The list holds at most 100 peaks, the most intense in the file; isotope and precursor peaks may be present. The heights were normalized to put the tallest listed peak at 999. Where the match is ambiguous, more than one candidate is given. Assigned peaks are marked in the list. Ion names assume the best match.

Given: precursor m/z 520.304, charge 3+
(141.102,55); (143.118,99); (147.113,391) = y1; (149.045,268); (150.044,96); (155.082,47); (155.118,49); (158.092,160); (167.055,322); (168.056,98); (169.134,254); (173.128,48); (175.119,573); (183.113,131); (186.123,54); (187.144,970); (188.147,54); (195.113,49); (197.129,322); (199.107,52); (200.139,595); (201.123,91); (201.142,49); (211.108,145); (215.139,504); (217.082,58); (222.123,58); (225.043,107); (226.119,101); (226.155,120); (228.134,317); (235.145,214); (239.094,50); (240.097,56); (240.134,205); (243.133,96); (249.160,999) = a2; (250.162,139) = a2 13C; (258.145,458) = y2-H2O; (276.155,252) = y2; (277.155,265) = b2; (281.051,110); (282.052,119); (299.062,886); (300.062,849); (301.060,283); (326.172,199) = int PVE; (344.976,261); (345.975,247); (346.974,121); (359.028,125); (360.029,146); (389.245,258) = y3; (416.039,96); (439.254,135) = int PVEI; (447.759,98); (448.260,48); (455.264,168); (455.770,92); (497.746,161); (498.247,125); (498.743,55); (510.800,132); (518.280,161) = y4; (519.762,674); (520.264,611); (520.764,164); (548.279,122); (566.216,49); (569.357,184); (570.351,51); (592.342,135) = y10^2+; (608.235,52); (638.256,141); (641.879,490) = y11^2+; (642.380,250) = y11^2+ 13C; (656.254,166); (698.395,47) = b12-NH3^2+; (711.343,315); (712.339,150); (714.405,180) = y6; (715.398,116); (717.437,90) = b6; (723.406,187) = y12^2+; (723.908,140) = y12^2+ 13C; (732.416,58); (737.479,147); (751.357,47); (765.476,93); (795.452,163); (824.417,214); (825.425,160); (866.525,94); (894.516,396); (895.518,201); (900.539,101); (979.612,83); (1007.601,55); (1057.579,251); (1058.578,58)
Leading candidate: LYVGRKQPVEIEK (confident)
Chemical formula: C71H119N19O20; Monoisotopic mass: 1557.8879 Da; Cleavages seen: 9 of 12; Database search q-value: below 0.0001; From protein: Haptoglobin (LOC100067869, F6XWM5); Neutral mass: 1557.890 Da

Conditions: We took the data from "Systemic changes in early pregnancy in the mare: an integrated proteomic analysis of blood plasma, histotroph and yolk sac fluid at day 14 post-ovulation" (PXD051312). The sample was obtained from Equus caballus. Protease for the digest: trypsin. Spectra were acquired by HCD fragmentation.